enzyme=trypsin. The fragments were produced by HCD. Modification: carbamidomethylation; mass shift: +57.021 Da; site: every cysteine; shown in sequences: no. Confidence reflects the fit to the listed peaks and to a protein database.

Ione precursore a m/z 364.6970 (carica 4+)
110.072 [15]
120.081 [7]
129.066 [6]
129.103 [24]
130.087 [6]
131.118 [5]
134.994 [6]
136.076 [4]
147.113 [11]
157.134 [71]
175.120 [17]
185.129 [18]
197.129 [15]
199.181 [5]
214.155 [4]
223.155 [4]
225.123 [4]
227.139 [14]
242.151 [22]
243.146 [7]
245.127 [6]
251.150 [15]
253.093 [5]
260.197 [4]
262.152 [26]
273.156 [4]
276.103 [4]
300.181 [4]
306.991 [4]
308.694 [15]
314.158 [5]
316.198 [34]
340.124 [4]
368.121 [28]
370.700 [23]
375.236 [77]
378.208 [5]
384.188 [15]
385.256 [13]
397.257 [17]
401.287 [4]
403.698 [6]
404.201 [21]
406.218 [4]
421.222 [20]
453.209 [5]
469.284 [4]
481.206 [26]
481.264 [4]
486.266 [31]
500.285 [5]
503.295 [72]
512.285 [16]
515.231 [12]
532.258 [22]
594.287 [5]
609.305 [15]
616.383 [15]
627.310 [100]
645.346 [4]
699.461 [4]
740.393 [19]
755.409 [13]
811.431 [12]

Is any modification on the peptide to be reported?
Yes, modified as follows: deamidation on N9.

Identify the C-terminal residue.
K, that is, lysine.

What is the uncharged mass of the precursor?
That works out to 1454.759 Da: (m/z − 1.00728) × 4.

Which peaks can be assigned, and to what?
110.072 [imm H], 129.103 [y1-18], 130.087 [y1-17], 147.113 [y1], 260.197 [y2], 273.156 [b3], 276.103 [SGM internal], 314.158 [y5^2], 368.121 [N(+0.98)DH internal], 370.700 [y6^2], 397.257 [y3], 404.201 [b4], 406.218 [y7^2], 481.206 [LN(+0.98)DH internal], 512.285 [y4], 515.231 [b5-17], 532.258 [b5], 609.305 [y5-18], 627.310 [y5], 645.346 [b6], 740.393 [y6], 811.431 [y7]

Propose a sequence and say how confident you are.
  KSGMQIALN(+0.98)DHLK (high)

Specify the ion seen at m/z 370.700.
The peak at m/z 370.700 belongs to y6^2, i.e. the last 6 residues (LNDHLK), charge 2+.

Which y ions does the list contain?
y1, y2, y3, y4, y5, y6 and y7.

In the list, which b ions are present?
b3, b4, b5 and b6.